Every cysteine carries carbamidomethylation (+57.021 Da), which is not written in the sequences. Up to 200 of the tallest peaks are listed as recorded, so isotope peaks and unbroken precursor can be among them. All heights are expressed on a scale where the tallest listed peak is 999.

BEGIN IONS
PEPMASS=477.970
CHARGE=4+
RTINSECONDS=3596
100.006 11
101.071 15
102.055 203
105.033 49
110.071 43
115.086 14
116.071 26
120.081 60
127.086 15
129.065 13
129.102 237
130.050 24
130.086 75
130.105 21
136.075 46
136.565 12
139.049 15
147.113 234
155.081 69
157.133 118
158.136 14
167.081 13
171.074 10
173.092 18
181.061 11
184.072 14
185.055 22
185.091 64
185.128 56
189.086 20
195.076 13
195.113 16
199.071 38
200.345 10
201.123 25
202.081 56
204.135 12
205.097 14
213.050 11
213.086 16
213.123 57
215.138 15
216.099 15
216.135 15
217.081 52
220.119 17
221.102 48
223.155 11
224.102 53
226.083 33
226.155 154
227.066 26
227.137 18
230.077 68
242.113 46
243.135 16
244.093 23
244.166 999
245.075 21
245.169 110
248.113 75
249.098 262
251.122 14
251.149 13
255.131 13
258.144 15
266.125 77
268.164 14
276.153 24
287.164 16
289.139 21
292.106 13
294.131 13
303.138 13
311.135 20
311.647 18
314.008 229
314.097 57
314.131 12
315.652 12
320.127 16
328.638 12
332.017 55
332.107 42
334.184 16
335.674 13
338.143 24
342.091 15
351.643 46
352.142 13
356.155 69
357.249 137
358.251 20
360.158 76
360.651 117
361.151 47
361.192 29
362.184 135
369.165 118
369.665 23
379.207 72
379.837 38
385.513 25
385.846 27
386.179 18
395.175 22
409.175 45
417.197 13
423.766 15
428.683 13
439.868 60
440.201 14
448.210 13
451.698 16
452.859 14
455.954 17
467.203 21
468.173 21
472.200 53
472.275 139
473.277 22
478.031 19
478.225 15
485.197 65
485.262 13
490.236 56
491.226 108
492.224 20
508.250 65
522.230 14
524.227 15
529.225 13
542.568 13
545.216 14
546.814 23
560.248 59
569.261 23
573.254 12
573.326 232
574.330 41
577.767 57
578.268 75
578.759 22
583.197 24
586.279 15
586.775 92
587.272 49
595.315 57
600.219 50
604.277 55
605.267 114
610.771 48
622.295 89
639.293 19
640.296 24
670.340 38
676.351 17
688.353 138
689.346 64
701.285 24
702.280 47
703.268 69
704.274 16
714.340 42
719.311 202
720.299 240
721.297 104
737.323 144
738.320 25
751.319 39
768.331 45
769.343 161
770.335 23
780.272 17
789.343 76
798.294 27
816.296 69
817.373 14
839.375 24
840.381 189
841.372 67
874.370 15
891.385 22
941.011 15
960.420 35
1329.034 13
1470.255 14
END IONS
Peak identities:
- 147.113: y1 +K
- 244.166: y2 +P
- 357.249: y3 +I
- 472.275: y4 +D
- 573.326: y5 +T
- 287.164: y5^2+
- 688.353: y6 +D
- 586.775: y11^2+
- 266.125: b2 +QH
- 379.207: b3 +L
- 508.250: b4 +E
- 622.295: b5 +N
- 311.647: b5^2+
- 737.323: b6 +D
- 369.165: b6^2+
- 891.385: b8 +PG
- 129.102: y1-H2O
- 130.086: y1-NH3
- 226.155: y2-H2O
- 227.137: y2-NH3
- 670.340: y6-H2O
- 335.674: y6-H2O^2+
- 577.767: y11-H2O^2+
- 578.268: y11-NH3^2+
- 248.113: b2-H2O
- 249.098: b2-NH3
- 362.184: b3-NH3
- 490.236: b4-H2O
- 491.226: b4-NH3
- 604.277: b5-H2O
- 605.267: b5-NH3
- 303.138: b5-NH3^2+
- 720.299: b6-NH3
- 360.158: b6-H2O^2+
- 360.651: b6-NH3^2+
- 409.175: b7-NH3^2+
- 874.370: b8-NH3
- 960.420: b9-H2O
- 101.071: a1
- 127.086: int(PG-CO)
- 155.081: int(PG)
- 184.072: int(SN-H2O)
- 185.091: int(DP-CO)
- 189.086: int(DT-CO)
- 199.071: int(DT-H2O)
- 202.081: int(SN)
- 213.086: int(DP)
- 215.138: int(LE-CO)
- 216.099: int(EN-CO)
- 217.081: int(DT)
- 223.155: int(HL-CO)
- 224.102: int(PGS-H2O)
- 226.083: int(EN-H2O)
- 227.066: int(ED-H2O)
- 230.077: int(ND)
- 242.113: int(PGS)
- 243.135: int(LE)
- 244.093: int(EN)
- 245.075: int(ED)
- 251.149: int(HL)
- 314.097: int(DTD-H2O)
- 332.107: int(DTD)
- 356.155: int(PGSN)
- 472.200: int(LEND)
- 485.197: int(PGSNE)
- 102.055: E immonium
- 110.071: H immonium
- 130.105: y1-H2O iso1
- 245.169: y2 iso1
- 358.251: y3 iso1
- 361.151: b6-NH3^2+ iso1
- 369.665: b6^2+ iso1
- 473.277: y4 iso1
- 574.330: y5 iso1
- 587.272: y11^2+ iso1
- 721.297: b6-NH3 iso1
- 738.320: b6 iso1
Rank 1: QHLENDPGSNEDTDIPK [99%]
Chemical formula: C78H121N23O33 | Matched intensity: 64% | Bond coverage: 12 of 16 | Neutral mass: 1907.851 Da

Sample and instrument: The biological material was derived from Homo sapiens. Recorded for this sample: material: colorectal tissue, microdissected cells (FFPE); clinical group: adenoma. Peptides were generated by digestion with trypsin. The data were collected using HCD fragmentation.